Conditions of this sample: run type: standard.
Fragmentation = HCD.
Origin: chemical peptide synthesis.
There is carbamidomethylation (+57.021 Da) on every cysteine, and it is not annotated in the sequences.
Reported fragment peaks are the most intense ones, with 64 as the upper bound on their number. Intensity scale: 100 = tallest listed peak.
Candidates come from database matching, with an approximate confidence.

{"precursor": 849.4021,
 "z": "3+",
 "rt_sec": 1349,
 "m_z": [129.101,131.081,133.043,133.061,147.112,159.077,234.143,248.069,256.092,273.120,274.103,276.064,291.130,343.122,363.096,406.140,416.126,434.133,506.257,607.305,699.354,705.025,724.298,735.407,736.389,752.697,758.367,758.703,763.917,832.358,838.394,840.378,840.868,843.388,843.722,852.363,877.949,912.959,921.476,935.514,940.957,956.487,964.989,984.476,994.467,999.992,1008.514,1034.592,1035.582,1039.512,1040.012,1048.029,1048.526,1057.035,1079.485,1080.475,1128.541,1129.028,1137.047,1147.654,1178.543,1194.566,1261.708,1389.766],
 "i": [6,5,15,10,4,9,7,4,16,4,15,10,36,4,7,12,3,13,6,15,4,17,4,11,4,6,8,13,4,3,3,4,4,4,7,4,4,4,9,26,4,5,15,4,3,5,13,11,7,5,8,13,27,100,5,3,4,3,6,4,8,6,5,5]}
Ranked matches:
1) ASDCPSSSNNHQNLVSLKTNSASK | very high, 99%
Modifications: only the fixed ones
Chemical formula: C101H168N34O41S
Precursor mass error: +0.7 ppm
Backbone bonds with an ion: 18 of 23
Neutral mass: 2545.184 Da
Residues whose order the peaks leave open: A1-S2, S16-L17, N20-A22
Fragment ions:
- y1+ +K, 147.112
- y2+ +S, 234.143
- y5+ +NSA, 506.257
- y6+ +T, 607.305
- y7+ +K, 735.407
- y9+ +SL, 935.514
- y10+ +V, 1034.592
- y11+ +L, 1147.654
- y12+ +N, 1261.708
- y13+ +Q, 1389.766
- y14++ +H, 763.917
- y16++ +NN, 877.949
- y17++ +S, 921.476
- y18++ +S, 964.989
- y19++ +S, 1008.514
- y20++ +P, 1057.035
- y21++ +C, 1137.047
- y21+++, 758.367
- y22++ +D, 1194.566
- b2+ +AS, 159.077
- b3+ +D, 274.103
- b4+ +C, 434.133
- y1-H2O+, 129.101
- y17-NH3++, 912.959
- y18-NH3++, 956.487
- y19-NH3++, 999.992
- y20-H2O++, 1048.029
- y20-NH3++, 1048.526
- y21-NH3++, 1128.541
- b3-H2O+, 256.092
- b4-H2O+, 416.126
- a2+, 131.081
- a4+, 406.140
- prec-H2O+++, 843.388
- prec-NH3+++, 843.722
- internal DC-CO, 248.069
- internal NSA, 273.120
- internal DC, 276.064
- internal SDC, 363.096
- imm(C(cam)), 133.043
- y21+++ 13C, 758.703